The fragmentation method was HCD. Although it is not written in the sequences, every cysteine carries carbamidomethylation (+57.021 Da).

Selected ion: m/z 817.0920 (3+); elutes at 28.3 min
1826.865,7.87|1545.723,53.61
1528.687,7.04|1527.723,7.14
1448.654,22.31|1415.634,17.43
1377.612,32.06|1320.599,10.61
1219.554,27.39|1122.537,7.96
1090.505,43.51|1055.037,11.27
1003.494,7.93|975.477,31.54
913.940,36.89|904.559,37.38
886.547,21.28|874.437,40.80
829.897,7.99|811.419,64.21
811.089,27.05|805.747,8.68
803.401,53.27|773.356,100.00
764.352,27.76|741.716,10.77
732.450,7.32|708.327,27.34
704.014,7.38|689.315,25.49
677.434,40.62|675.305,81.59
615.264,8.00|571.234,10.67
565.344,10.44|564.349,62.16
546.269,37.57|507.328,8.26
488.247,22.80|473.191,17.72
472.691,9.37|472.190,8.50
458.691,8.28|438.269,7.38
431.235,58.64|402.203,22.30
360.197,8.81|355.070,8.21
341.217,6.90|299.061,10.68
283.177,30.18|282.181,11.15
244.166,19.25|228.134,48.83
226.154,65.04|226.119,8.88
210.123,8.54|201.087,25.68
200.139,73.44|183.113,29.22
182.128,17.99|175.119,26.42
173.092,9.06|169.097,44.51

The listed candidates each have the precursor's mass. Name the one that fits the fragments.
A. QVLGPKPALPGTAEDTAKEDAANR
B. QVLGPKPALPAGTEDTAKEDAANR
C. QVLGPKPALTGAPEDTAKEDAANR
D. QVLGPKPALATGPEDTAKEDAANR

QVLGPKPALPAGTEDTAKEDAANR, labeled B. b and y ions with a match: 22 for A, 26 for B, 21 for C and 21 for D.

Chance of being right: 0.99
Peak assignments: y1 175.119, y3 360.197, y4 431.235, y5 546.269, y6 675.305, y7 803.401, y7²⁺ 402.203, y8 874.437, y9 975.477, y9²⁺ 488.247, y10 1090.505, y11 1219.554, y12 1320.599, y13 1377.612, y13²⁺ 689.315, y14 1448.654, y15 1545.723, y15²⁺ 773.356, y16²⁺ 829.897, y18 1826.865, y18²⁺ 913.940, y21²⁺ 1055.037, b2 228.134, b3 341.217, b9 904.559, b12²⁺ 565.344, y15-H2O 1527.723, y15-NH3 1528.687, y15-H2O²⁺ 764.352, b2-H2O 210.123, b9-H2O 886.547, a2 200.139, p-H2O³⁺ 811.089, p-NH3³⁺ 811.419, PA internal 169.097, TA internal 173.092, PAG internal 226.119, PK internal 226.154, PAL internal 282.181, GPK internal 283.177, PKPAL internal 507.328, PAGTED internal 571.234